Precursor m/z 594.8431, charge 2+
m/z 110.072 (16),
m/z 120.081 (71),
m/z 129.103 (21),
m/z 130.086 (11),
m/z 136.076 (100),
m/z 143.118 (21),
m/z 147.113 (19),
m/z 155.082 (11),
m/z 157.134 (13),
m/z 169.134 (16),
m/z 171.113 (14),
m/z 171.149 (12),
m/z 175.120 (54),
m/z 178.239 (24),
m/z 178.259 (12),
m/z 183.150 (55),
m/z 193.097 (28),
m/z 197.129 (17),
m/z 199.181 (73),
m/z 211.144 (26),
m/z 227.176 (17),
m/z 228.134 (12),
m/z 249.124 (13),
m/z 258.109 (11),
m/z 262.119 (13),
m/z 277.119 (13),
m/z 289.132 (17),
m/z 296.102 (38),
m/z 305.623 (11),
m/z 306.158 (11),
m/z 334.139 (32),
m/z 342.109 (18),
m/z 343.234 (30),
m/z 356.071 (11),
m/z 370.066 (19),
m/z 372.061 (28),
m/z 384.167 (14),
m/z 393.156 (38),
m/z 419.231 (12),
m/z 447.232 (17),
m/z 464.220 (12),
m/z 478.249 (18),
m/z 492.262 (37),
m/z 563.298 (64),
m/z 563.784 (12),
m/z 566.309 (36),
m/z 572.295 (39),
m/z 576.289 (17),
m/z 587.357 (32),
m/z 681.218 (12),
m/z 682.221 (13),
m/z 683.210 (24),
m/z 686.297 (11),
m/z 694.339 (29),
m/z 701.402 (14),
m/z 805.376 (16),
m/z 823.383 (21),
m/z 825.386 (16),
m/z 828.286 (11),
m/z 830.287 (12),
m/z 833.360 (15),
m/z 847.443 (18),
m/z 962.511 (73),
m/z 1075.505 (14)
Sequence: LINFNPFPVK - 99%
PTMs: none
Bonds covered: 5 of 9
Neutral mass: 1187.672 Da
Fragment assignments:
m/z 110.072 (16) = none,
m/z 120.081 (71) = imm. F,
m/z 129.103 (21) = y1-H2O,
m/z 130.086 (11) = y1-NH3,
m/z 136.076 (100) = none,
m/z 143.118 (21) = none,
m/z 147.113 (19) = y1,
m/z 155.082 (11) = none,
m/z 157.134 (13) = none,
m/z 169.134 (16) = none,
m/z 171.113 (14) = none,
m/z 171.149 (12) = none,
m/z 175.120 (54) = none,
m/z 178.239 (24) = none,
m/z 178.259 (12) = none,
m/z 183.150 (55) = none,
m/z 193.097 (28) = none,
m/z 197.129 (17) = none,
m/z 199.181 (73) = a2,
m/z 211.144 (26) = none,
m/z 227.176 (17) = b2,
m/z 228.134 (12) = none,
m/z 249.124 (13) = none,
m/z 258.109 (11) = none,
m/z 262.119 (13) = none,
m/z 277.119 (13) = none,
m/z 289.132 (17) = none,
m/z 296.102 (38) = none,
m/z 305.623 (11) = none,
m/z 306.158 (11) = none,
m/z 334.139 (32) = none,
m/z 342.109 (18) = none,
m/z 343.234 (30) = y3,
m/z 356.071 (11) = none,
m/z 370.066 (19) = none,
m/z 372.061 (28) = none,
m/z 384.167 (14) = none,
m/z 393.156 (38) = none,
m/z 419.231 (12) = none,
m/z 447.232 (17) = none,
m/z 464.220 (12) = none,
m/z 478.249 (18) = none,
m/z 492.262 (37) = none,
m/z 563.298 (64) = none,
m/z 563.784 (12) = none,
m/z 566.309 (36) = none,
m/z 572.295 (39) = none,
m/z 576.289 (17) = none,
m/z 587.357 (32) = y5,
m/z 681.218 (12) = none,
m/z 682.221 (13) = none,
m/z 683.210 (24) = none,
m/z 686.297 (11) = none,
m/z 694.339 (29) = none,
m/z 701.402 (14) = y6,
m/z 805.376 (16) = none,
m/z 823.383 (21) = none,
m/z 825.386 (16) = none,
m/z 828.286 (11) = none,
m/z 830.287 (12) = none,
m/z 833.360 (15) = none,
m/z 847.443 (18) = none,
m/z 962.511 (73) = y8,
m/z 1075.505 (14) = none

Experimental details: Sampled organism(s): Moorella thermoacetica ATCC 39073. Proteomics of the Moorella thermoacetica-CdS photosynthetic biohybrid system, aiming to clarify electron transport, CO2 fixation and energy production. Proteins extracted with 1% SDS and 8 M urea, sonicated, trypsin digested, C18 spin column cleanup; EASY-nano-LC 1200 coupled to Orbitrap Fusion Lumos, DDA, label-free. Experimental condition: strain: ATCC 39073. The proteins underwent trypsin digestion. Acquisition details: instrument Orbitrap Fusion Lumos, fragmentation HCD.